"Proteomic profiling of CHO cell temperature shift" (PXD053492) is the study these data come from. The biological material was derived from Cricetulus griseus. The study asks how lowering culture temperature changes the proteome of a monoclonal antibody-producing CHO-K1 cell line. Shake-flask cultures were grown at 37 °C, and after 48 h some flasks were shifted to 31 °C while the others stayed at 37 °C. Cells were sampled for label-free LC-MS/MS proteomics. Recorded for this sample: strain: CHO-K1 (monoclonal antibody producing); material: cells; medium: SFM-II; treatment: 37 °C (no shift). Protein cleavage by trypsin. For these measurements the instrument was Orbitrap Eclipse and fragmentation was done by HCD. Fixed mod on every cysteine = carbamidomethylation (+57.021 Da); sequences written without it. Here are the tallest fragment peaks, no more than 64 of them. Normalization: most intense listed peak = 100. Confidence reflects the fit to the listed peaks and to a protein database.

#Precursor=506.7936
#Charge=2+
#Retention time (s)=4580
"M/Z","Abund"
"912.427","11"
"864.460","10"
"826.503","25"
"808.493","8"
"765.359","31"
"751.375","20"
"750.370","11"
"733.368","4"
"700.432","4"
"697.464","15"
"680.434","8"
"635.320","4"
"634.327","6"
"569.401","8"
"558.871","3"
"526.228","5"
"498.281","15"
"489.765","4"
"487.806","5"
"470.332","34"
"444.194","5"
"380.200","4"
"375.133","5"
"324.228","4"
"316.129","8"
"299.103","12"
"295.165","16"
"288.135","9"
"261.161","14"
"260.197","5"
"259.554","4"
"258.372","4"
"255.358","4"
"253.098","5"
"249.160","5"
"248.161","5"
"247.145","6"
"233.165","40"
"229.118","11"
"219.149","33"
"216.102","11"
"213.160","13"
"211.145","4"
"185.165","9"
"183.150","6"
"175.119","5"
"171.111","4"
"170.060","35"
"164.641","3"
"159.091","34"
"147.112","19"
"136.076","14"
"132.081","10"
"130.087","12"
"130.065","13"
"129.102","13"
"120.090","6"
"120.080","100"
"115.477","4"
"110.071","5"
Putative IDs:
* WEQVPLIK (0.99)
PTMs: none | Intensity explained: 30% | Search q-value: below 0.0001 | Source protein: Thymidylate kinase (Dtymk, A0A8C2QBX0) | Taxon: Cricetulus griseus | Measured neutral mass: 1011.573 Da | Order not fixed by the main ion series: P5-L6
What each peak is:
- y1, 147.112
- y2, 260.197
- y4, 470.332
- y5, 569.401
- y6, 697.464
- y7, 826.503
- b2, 316.129
- b3, 444.194
- y1-H2O, 129.102
- y1-NH3, 130.087
- y6-NH3, 680.434
- y7-H2O, 808.493
- b4-NH3, 526.228
- a2, 288.135
- prec-NH3++, 498.281
- int. PLI, 324.228
- Imm-W, 159.091